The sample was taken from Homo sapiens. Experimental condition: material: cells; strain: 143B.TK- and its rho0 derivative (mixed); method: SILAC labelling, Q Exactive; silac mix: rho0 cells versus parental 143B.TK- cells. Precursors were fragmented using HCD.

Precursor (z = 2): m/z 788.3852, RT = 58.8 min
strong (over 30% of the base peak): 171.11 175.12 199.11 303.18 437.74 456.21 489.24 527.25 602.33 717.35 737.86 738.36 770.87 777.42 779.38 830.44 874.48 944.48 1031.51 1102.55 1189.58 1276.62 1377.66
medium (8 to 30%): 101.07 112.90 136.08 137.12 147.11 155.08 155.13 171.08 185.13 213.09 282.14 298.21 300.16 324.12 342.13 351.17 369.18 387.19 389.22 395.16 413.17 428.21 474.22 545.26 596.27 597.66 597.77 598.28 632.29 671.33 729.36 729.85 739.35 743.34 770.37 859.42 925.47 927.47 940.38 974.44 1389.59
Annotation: 175.12 -> y1 +R | 303.18 -> y2 +Q | 489.24 -> y4 +GE | 602.33 -> y5 +L | 717.35 -> y6 +D | 830.44 -> y7 +L | 944.48 -> y8 +N | 1031.51 -> y9 +S | 1102.55 -> y10 +A | 1189.58 -> y11 +S | 1276.62 -> y12 +S | 1377.66 -> y13 +T | 737.86 -> y14++ +P | 199.11 -> b2 +TP | 300.16 -> b3 +T | 387.19 -> b4 +S | 474.22 -> b5 +S | 545.26 -> b6 +A | 632.29 -> b7 +S | 859.42 -> b9 +NL | 974.44 -> b10 +D | 282.14 -> b3-H2O | 369.18 -> b4-H2O | 456.21 -> b5-H2O | 527.25 -> b6-H2O | 171.11 -> a2 | 779.38 -> prec-H2O++ | 428.21 -> int LGEQ | 101.07 -> imm. Q | 738.36 -> y14++ isotope
Best hit: TPTSSASNLDLGEQR - 99%
Mods: none | Molecular formula: C63H106N20O27 | Precursor mass error: +1.4 ppm | Intensity explained: 68% | Bond coverage: 13 of 14 | Protein's organism: Homo sapiens | Precursor neutral mass: 1574.756 Da | Order not fixed by the main ion series: G12-E13